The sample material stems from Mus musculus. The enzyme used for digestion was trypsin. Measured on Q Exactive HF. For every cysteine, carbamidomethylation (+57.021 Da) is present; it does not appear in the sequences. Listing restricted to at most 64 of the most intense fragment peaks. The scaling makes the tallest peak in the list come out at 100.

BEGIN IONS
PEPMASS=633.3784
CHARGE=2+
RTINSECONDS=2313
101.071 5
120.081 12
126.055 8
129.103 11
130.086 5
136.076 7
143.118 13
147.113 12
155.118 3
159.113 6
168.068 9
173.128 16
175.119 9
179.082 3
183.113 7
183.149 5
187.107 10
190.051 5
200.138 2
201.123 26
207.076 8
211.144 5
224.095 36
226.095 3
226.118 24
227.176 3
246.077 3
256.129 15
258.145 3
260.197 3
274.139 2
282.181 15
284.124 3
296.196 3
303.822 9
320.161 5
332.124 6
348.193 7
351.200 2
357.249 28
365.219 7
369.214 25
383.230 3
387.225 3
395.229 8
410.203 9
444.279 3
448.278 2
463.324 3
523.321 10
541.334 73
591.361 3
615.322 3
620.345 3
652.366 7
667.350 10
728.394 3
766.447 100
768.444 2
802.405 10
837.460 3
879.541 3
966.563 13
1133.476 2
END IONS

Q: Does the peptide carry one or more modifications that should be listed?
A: Nope.

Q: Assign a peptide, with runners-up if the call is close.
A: {"LSVSIPQPSPLK": "confident, 99%"}

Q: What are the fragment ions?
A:
101.071 immonium Q
129.103 y1-H2O
130.086 y1-NH3
147.113 y1
159.113 internal SV-CO
173.128 a2
183.113 b2-H2O
183.149 internal IP-CO
187.107 internal SV
201.123 b2
211.144 internal IP
226.118 internal PQ
256.129 internal SVS-H2O
260.197 y2
274.139 internal SVS
282.181 b3-H2O
357.249 y3
369.214 b4-H2O
387.225 b4
395.229 internal PSPL
410.203 internal PQPS
444.279 y4
523.321 y5-H2O
541.334 y5
652.366 y6-NH3
766.447 y7
966.563 y9